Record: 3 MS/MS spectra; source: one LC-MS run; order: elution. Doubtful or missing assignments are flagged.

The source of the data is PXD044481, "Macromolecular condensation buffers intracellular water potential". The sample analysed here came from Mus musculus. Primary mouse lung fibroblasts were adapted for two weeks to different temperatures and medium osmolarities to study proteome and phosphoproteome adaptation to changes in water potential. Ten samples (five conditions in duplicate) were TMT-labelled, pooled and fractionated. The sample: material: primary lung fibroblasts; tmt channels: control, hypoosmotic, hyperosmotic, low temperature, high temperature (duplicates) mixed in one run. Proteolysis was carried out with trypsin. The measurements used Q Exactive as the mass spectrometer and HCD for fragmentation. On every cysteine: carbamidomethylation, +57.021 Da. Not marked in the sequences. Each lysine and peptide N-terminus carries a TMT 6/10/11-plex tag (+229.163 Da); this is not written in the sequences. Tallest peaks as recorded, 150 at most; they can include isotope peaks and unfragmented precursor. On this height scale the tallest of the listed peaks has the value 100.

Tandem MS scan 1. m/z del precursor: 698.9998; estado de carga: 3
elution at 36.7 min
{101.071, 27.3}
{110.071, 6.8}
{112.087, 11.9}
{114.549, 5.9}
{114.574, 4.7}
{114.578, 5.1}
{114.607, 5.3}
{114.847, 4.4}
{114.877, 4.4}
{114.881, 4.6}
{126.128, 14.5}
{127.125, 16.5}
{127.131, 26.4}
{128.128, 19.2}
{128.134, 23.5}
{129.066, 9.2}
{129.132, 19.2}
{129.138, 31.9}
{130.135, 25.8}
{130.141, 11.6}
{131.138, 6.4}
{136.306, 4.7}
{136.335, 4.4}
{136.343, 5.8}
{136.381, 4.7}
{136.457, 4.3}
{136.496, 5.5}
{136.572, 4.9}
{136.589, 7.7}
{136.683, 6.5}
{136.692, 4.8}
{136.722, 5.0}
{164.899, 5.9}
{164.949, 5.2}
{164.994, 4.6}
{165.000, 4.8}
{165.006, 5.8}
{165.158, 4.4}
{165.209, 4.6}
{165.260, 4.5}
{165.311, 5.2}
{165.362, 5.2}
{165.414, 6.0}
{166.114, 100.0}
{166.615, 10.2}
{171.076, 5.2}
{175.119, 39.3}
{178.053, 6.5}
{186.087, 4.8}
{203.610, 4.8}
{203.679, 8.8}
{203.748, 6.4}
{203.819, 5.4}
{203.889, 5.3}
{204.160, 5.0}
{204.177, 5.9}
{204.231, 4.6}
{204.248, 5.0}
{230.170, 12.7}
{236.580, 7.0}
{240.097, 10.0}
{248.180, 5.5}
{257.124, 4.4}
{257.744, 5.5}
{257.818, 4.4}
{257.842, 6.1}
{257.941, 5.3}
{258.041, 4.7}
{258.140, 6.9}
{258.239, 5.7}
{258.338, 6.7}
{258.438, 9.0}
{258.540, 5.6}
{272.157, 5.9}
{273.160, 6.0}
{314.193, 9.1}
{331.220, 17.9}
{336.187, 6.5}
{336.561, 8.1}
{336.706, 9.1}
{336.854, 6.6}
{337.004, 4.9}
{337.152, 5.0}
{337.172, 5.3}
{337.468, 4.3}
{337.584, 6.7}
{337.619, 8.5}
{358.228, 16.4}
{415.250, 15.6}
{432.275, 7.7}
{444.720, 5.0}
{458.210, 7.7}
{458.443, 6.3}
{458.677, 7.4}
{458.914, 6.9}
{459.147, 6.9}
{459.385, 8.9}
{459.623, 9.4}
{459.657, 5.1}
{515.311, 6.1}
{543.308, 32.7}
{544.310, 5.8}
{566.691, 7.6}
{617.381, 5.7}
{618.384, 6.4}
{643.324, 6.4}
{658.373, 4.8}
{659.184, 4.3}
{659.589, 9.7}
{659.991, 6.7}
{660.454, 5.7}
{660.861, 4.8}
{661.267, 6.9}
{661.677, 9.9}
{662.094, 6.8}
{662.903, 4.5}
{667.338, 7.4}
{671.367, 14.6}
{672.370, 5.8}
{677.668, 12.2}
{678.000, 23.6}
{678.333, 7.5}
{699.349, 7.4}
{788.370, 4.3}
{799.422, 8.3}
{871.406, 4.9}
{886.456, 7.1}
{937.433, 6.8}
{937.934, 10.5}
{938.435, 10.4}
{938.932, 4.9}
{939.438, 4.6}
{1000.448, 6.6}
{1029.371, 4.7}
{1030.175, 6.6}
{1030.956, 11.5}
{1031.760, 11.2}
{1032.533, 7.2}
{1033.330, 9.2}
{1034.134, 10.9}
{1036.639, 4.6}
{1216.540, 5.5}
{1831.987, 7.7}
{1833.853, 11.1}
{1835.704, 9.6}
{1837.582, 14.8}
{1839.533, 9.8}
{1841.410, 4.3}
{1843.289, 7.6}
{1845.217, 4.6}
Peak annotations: 175.119 [y_1 +R], 331.220 [y_2 +R], 166.114 [y_2²⁺], 273.160 [y_4²⁺ +VD], 358.228 [b_2 +GA], 415.250 [b_3 +G], 543.308 [b_4 +Q], 671.367 [b_5 +Q], 799.422 [b_6 +Q], 886.456 [b_7 +S], 314.193 [y_2-NH3], 788.370 [y_6-NH3], 515.311 [a_4], 677.668 [p-CH4SO³⁺], 257.124 [internal AGQ], 101.071 [imm(Q)], 112.087 [imm(R-NH3)], 230.170 [tag ion], 126.128 [reporter ion], 127.125 [reporter ion], 127.131 [reporter ion], 128.128 [reporter ion], 128.134 [reporter ion], 129.132 [reporter ion], 129.138 [reporter ion], 130.135 [reporter ion], 130.141 [reporter ion], 131.138 [reporter ion], 166.615 [y_2²⁺ iso1], 544.310 [b_4 iso1], 672.370 [b_5 iso1], 678.000 [p-CH4SO³⁺ iso1], 678.333 [p-CH4SO³⁺ iso2]
Leading candidate: GAGQQQSQEM[+15.9949]MEVDRR, low or GAGQQQSQEMM[+15.9949]EVDRR, low
Protein's organism: Mus musculus

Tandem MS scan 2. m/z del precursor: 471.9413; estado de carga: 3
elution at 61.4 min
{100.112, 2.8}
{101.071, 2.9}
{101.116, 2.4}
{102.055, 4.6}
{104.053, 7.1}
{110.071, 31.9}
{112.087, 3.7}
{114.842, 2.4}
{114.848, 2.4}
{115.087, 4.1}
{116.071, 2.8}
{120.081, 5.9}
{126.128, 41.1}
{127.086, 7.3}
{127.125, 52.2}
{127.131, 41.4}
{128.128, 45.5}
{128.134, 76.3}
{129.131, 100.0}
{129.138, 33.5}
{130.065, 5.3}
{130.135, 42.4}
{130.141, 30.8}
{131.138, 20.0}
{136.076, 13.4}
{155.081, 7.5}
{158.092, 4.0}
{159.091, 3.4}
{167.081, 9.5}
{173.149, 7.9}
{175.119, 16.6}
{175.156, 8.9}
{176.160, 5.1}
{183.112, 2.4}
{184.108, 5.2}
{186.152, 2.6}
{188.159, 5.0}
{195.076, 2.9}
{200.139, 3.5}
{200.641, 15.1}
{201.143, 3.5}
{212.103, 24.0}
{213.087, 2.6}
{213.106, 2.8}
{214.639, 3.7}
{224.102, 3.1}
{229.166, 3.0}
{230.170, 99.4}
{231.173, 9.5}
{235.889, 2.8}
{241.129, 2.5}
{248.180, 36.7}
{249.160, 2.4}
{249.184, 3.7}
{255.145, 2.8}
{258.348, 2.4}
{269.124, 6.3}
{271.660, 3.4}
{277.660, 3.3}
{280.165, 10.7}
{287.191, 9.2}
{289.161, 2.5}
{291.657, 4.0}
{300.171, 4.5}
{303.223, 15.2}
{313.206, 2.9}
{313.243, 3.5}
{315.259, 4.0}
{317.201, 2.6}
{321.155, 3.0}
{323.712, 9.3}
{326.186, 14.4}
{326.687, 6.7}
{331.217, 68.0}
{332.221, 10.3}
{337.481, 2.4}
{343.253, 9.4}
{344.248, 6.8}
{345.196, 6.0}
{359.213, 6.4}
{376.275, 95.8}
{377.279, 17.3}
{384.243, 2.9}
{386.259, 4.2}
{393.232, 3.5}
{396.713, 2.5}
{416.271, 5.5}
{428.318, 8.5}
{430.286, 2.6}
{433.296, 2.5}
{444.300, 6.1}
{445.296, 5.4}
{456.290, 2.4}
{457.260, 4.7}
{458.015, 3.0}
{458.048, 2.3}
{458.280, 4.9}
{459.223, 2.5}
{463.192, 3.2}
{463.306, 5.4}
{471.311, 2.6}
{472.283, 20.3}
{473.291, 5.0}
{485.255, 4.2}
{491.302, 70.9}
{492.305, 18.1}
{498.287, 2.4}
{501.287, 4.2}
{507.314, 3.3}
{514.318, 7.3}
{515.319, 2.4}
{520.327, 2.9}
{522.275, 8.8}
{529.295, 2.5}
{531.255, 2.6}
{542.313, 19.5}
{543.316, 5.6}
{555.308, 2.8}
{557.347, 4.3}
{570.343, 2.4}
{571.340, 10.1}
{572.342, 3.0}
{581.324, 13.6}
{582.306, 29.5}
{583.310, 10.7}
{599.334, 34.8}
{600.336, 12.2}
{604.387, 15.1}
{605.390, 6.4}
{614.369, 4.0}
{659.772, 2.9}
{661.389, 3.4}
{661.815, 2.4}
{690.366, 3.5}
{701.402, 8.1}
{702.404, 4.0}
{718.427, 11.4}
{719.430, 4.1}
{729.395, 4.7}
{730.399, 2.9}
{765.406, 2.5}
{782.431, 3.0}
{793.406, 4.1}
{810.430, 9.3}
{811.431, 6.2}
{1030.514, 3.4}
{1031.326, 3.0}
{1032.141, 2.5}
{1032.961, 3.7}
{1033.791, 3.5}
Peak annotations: 376.275 [y_1 +K], 491.302 [y_2 +D], 604.387 [y_3 +I], 718.427 [y_4 +N], 331.217 [b_1 +T], 542.313 [b_3 +PN], 599.334 [b_4 +G], 810.430 [b_6 +PN], 473.291 [y_2-H2O], 701.402 [y_4-NH3], 581.324 [b_4-H2O], 582.306 [b_4-NH3], 793.406 [b_6-NH3], 303.223 [a_1], 514.318 [a_3], 571.340 [a_4], 782.431 [a_6], 127.086 [internal GP-CO], 155.081 [internal GP], 184.108 [internal PN-CO], 212.103 [internal PN], 269.124 [internal PNG], 230.170 [tag ion], 126.128 [reporter ion], 127.125 [reporter ion], 127.131 [reporter ion], 128.128 [reporter ion], 128.134 [reporter ion], 129.131 [reporter ion], 129.138 [reporter ion], 130.135 [reporter ion], 130.141 [reporter ion], 131.138 [reporter ion], 213.106 [internal PN iso1], 231.173 [tag ion iso1], 332.221 [b_1 iso1], 377.279 [y_1 iso1], 492.305 [y_2 iso1], 515.319 [a_3 iso1], 543.316 [b_3 iso1], 572.342 [a_4 iso1], 583.310 [b_4-NH3 iso1], 600.336 [b_4 iso1], 605.390 [y_3 iso1], 702.404 [y_4-NH3 iso1], 719.430 [y_4 iso1], 811.431 [b_6 iso1]
Leading candidate: TPNGPNIDK, high
Monoisotopic mass: 1412.8029 Da; Protein's organism: Mus musculus

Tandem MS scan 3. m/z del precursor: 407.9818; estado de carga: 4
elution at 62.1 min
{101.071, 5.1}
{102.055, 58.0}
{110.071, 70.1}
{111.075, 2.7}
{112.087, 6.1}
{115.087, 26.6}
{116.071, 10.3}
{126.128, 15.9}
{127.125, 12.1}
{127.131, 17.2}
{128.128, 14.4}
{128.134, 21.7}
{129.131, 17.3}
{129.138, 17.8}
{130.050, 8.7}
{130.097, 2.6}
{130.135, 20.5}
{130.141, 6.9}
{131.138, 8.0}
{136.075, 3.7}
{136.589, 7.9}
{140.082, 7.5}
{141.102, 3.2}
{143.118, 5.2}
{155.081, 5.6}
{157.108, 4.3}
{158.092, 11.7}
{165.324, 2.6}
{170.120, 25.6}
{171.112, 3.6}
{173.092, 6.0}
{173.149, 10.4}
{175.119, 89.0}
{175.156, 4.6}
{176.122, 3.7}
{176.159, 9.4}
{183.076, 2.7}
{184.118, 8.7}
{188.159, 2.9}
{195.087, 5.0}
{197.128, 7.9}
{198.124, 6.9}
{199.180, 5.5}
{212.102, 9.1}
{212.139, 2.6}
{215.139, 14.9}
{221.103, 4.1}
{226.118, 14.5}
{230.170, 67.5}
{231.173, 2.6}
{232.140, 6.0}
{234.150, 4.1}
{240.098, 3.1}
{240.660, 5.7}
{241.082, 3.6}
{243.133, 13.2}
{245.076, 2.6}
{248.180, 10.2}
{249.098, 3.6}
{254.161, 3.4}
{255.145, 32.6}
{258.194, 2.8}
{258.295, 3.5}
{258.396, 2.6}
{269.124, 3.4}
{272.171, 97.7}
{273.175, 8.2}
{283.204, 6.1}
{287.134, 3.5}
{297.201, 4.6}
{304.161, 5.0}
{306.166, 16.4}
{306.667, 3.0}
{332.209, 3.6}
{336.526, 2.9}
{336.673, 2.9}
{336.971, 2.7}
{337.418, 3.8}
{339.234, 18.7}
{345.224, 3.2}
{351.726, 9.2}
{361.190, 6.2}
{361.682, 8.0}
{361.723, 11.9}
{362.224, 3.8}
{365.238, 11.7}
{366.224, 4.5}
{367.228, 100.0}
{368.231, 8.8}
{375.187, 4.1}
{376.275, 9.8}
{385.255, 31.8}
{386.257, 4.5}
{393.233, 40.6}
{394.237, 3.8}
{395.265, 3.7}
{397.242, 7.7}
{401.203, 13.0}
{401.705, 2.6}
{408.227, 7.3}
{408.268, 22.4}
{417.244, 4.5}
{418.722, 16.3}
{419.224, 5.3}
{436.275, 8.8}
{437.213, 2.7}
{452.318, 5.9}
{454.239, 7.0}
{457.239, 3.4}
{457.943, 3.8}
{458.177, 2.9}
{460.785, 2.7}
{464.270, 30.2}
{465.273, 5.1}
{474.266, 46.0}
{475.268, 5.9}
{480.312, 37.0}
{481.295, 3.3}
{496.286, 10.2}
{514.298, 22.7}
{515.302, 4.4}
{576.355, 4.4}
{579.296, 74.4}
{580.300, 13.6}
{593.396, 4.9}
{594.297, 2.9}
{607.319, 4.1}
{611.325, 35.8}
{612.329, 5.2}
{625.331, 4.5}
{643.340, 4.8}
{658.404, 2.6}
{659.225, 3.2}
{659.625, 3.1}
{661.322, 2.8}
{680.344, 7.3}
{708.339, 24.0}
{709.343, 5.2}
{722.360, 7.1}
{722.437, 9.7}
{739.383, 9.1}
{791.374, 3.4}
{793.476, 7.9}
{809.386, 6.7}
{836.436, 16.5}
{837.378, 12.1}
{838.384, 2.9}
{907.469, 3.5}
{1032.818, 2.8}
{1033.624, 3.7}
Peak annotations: 175.119 [y_1 +R], 304.161 [y_2 +E], 417.244 [y_3 +L], 474.266 [y_4 +G], 611.325 [y_5 +H], 306.166 [y_5²⁺], 739.383 [y_6 +Q], 836.436 [y_7 +P], 418.722 [y_7²⁺], 907.469 [y_8 +A], 454.239 [y_8²⁺], 367.228 [b_1 +H], 184.118 [b_1²⁺], 480.312 [b_2 +I], 240.660 [b_2²⁺], 593.396 [b_3 +L], 297.201 [b_3²⁺], 722.437 [b_4 +E], 361.723 [b_4²⁺], 793.476 [b_5 +A], 397.242 [b_5²⁺], 157.108 [y_1-H2O], 158.092 [y_1-NH3], 287.134 [y_2-NH3], 457.239 [y_4-NH3], 594.297 [y_5-NH3], 722.360 [y_6-NH3], 361.190 [y_6-H2O²⁺], 361.682 [y_6-NH3²⁺], 339.234 [a_1], 452.318 [a_2], 437.213 [internal HGLE], 101.071 [imm(Q)], 102.055 [imm(E)], 110.071 [imm(H)], 112.087 [imm(R-NH3)], 230.170 [tag ion], 126.128 [reporter ion], 127.125 [reporter ion], 127.131 [reporter ion], 128.128 [reporter ion], 128.134 [reporter ion], 129.131 [reporter ion], 129.138 [reporter ion], 130.135 [reporter ion], 130.141 [reporter ion], 131.138 [reporter ion], 111.075 [imm(H) iso1], 176.122 [y_1 iso1], 231.173 [tag ion iso1], 306.667 [y_5²⁺ iso1], 362.224 [b_4²⁺ iso1], 368.231 [b_1 iso1], 419.224 [y_7²⁺ iso1], 475.268 [y_4 iso1], 612.329 [y_5 iso1]
Leading candidate: HILEAPQHGLER, high
Monoisotopic mass: 1627.8997 Da; Protein's organism: Mus musculus
Probable second peptide in the scan: YADEEIPR/3 at m/z 407.88, with 272.171 [y_2], 385.255 [y_3], 464.270 [b_2], 514.298 [y_4], 579.296 [b_3], 643.340 [y_5], 708.339 [b_4], 837.378 [b_5]